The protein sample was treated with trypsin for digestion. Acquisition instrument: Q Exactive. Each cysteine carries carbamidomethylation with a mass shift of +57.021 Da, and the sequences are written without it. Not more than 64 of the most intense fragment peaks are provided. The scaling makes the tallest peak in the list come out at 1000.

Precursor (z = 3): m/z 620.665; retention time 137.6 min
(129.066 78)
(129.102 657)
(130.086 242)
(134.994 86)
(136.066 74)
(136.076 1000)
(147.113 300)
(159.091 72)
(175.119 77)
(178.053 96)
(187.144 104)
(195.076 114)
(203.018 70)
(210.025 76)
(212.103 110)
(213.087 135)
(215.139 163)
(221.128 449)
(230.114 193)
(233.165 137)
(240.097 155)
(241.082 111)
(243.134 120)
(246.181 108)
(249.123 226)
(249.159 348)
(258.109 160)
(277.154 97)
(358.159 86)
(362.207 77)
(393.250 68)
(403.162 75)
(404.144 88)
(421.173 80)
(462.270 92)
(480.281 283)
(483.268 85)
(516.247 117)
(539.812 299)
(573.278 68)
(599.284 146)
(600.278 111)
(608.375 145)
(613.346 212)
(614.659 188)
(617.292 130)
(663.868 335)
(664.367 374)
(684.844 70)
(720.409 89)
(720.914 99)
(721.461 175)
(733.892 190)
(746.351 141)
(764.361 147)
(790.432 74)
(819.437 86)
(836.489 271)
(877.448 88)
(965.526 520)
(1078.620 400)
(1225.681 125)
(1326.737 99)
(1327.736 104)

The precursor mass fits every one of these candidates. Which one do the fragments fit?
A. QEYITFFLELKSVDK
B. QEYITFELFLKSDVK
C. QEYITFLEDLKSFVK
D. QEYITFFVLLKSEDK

Answer: C (QEYITFLEDLKSFVK). Matched fragment ions of the b and y series: 10 for A, 12 for B, 18 for C and 10 for D.

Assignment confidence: confident
Fragment matches: 147.11: y1 | 246.18: y2 | 393.25: y3 | 480.28: y4 | 608.38: y5 | 721.46: y6 | 836.49: y7 | 965.53: y8 | 483.27: y8(2+) | 1078.62: y9 | 539.81: y9(2+) | 1225.68: y10 | 613.35: y10(2+) | 1326.74: y11 | 663.87: y11(2+) | 720.41: y12(2+) | 258.11: b2 | 421.17: b3 | 129.10: y1-18 | 130.09: y1-17 | 462.27: y4-18 | 240.10: b2-18 | 241.08: b2-17 | 403.16: b3-18 | 404.14: b3-17 | 516.25: b4-18 | 617.29: b5-18 | 764.36: b6-18 | 877.45: b7-18 | 230.11: a2 | 614.66: p-18(3+) | 187.14: internal IT-28 | 215.14: internal IT | 221.13: internal TF-28 | 243.13: internal LE | 249.12: internal TF | 249.16: internal YI-28 | 277.15: internal YI | 358.16: internal LED | 362.21: internal ITF | 136.08: imm(Y) | 664.37: y11(2+) 13C | 720.91: y12(2+) 13C | 1327.74: y11 13C